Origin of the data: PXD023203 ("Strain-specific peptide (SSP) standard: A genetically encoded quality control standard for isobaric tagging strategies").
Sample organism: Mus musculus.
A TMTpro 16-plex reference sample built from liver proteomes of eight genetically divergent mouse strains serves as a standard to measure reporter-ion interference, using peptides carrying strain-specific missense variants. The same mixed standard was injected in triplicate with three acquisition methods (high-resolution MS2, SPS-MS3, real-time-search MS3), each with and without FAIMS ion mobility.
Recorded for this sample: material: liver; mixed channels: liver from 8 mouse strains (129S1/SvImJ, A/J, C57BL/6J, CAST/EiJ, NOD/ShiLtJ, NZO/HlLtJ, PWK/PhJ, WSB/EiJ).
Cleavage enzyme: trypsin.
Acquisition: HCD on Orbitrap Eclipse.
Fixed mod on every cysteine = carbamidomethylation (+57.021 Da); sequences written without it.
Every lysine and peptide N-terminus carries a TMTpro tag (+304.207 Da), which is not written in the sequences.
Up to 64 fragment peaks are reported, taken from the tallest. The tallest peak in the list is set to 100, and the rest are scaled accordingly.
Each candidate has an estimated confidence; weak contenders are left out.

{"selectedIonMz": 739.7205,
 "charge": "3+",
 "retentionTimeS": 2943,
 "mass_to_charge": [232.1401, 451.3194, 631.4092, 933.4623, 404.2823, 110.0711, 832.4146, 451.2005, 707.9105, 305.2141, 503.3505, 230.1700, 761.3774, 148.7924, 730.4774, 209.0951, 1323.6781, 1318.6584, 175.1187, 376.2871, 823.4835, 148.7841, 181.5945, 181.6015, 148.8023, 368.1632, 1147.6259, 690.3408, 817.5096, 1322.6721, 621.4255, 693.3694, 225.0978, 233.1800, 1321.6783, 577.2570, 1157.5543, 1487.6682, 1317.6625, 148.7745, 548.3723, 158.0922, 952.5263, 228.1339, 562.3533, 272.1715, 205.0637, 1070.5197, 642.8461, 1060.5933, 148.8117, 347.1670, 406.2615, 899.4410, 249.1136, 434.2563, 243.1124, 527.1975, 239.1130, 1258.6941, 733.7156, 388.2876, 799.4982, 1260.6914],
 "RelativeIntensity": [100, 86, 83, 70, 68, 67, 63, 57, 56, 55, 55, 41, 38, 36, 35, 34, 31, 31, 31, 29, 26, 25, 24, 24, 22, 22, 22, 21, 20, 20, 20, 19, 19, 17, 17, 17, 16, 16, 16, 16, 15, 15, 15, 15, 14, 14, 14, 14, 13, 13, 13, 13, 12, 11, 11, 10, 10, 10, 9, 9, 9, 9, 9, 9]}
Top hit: VVQVSAGDSHTAALTEDGR
Confidence in the match: 99%
Mods: only the fixed ones | Molecular formula: C86[13C]7H154N26[15N]2O34 | Theoretical neutral mass: 2216.1358 Da | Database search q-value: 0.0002 | From protein: Regulator of chromosome condensation (Rcc1, Q8VE37) | Protein positions: 121-139 | Species: Mus musculus | Neutral mass: 2216.140 Da | Order not fixed by the main ion series: A6-D8, T15-E16
Peaks accounted for:
232.1401 y2
631.4092 b3
933.4623 y9
404.2823 b1
110.0711 Imm-H
832.4146 y8
305.2141 cleaved tag
503.3505 b2
761.3774 y7
730.4774 b4
175.1187 y1
376.2871 a1
1147.6259 b9
690.3408 y6
817.5096 b5
693.3694 b11++
225.0978 SH internal
577.2570 y5
1157.5543 y11
1487.6682 y15
158.0922 y1-NH3
228.1339 VQ internal
1070.5197 y10
642.8461 b10++
1060.5933 b8
347.1670 y3
239.1130 HT internal
733.7156 parent-H2O+++
799.4982 b5-H2O